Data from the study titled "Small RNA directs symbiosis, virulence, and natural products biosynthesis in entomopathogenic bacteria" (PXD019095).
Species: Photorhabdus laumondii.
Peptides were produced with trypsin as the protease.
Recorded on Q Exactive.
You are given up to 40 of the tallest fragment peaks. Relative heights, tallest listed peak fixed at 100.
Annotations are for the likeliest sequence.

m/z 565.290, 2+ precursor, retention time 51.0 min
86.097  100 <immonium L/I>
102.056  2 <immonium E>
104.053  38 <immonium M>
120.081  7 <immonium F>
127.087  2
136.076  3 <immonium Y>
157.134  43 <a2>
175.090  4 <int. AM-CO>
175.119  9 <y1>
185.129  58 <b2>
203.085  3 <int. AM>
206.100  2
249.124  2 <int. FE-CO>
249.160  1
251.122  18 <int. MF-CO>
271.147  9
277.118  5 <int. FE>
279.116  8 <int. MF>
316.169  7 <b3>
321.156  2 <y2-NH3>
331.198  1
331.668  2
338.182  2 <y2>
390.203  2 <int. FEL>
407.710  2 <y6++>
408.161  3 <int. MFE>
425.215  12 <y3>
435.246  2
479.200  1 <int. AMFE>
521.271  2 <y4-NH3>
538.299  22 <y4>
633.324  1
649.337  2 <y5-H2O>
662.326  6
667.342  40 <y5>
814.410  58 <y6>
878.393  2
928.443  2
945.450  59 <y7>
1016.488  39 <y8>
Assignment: IAMFELSYR - almost certain, 99%
PTMs: none; Formula: C52H80N12O14S; Calculated monoisotopic mass: 1128.5638 Da; Explained intensity: 95%; Bonds covered: 8 of 8; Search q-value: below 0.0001; Protein: Transcription antitermination protein NusB (nusB, Q7N0J0); Position in protein: 87-95; Precursor neutral mass: 1128.565 Da